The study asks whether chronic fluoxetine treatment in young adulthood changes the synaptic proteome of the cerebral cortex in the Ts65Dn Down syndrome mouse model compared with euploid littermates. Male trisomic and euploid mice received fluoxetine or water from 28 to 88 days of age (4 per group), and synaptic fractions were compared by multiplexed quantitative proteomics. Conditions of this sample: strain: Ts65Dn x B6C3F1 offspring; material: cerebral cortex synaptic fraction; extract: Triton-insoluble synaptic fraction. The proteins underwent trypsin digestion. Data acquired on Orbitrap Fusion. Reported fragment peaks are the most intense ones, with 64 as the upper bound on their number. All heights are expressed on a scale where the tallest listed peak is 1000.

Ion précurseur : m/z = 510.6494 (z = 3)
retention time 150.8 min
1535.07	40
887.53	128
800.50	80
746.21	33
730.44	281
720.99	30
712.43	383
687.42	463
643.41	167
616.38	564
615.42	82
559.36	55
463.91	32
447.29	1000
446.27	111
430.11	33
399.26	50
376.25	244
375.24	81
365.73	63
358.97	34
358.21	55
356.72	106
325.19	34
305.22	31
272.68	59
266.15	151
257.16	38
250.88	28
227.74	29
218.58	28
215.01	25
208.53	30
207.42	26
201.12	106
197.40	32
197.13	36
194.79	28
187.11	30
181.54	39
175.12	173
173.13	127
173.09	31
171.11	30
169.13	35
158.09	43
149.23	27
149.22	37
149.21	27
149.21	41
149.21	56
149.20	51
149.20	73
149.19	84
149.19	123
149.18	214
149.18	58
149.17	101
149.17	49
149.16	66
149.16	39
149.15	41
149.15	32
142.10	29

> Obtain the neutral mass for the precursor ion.
1528.926 Da, calculated as (m/z − 1.00728) × 3.

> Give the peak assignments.
- y1, 175.12
- y3, 375.24
- y4, 446.27
- y5, 559.36
- y6, 616.38
- y7, 687.42
- y8, 800.50
- y9, 887.53
- b1, 376.25
- b2, 447.29
- b4, 643.41
- b5, 730.44
- y1-NH3, 158.09
- y2-NH3, 257.16
- y3-NH3, 358.21
- b5-H2O, 712.43
- a4, 615.42
- PV-CO internal, 169.13
- GL internal, 171.11
- AT internal, 173.09
- SL-CO internal, 173.13
- VS internal, 187.11
- PV internal, 197.13
- SL internal, 201.12
- cleaved tag, 305.22

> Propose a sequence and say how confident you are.
[TMTpro]-AAPVSLAGLATVR
Probability correct: 0.99